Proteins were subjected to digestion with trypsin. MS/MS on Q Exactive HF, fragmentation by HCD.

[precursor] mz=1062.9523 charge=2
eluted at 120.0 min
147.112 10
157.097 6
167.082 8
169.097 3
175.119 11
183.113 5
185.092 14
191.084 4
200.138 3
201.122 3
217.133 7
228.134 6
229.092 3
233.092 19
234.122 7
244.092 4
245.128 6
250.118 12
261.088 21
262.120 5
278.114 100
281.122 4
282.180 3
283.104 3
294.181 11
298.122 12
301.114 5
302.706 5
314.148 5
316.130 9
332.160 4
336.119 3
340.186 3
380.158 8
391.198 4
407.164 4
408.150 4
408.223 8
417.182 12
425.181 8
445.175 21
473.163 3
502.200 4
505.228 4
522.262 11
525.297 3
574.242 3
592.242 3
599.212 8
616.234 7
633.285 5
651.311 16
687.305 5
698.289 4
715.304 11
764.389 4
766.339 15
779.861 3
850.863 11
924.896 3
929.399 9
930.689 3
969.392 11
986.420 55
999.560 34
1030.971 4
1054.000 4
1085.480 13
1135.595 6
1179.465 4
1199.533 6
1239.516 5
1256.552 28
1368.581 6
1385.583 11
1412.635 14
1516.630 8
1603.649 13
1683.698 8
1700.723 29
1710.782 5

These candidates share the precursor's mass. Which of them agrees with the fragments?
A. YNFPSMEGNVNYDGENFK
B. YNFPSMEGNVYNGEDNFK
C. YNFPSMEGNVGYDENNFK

C
Series b and y, matched ions: 14 for A, 14 for B and 18 for C.

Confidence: secure, 99%
Labelled peaks: y1 = 147.11 | y2 = 294.18 | y3 = 408.22 | y4 = 522.26 | y5 = 651.31 | y6 = 766.34 | y7 = 929.40 | y8 = 986.42 | y9 = 1085.48 | y10 = 1199.53 | y11 = 1256.55 | y12 = 1385.58 | y13 = 1516.63 | y15 = 1700.72 | y15++ = 850.86 | b2 = 278.11 | b3 = 425.18 | b14 = 1603.65 | y3-NH3 = 391.20 | y8-NH3 = 969.39 | y11-NH3 = 1239.52 | y12-NH3 = 1368.58 | y15-NH3 = 1683.70 | b2-NH3 = 261.09 | b3-NH3 = 408.15 | b5-NH3 = 592.24 | b11-NH3 = 1179.47 | a2 = 250.12 | VG internal = 157.10 | PS-H2O internal = 167.08 | PS internal = 185.09 | FP-CO internal = 217.13 | NN internal = 229.09 | NF-CO internal = 234.12 | EN internal = 244.09 | FP internal = 245.13 | NF internal = 262.12 | EGN-H2O internal = 283.10 | PSM-H2O internal = 298.12 | EGN internal = 301.11 | FPS-H2O internal = 314.15 | PSM internal = 316.13 | FPS internal = 332.16 | GYD internal = 336.12 | PSME internal = 445.18 | DENN internal = 473.16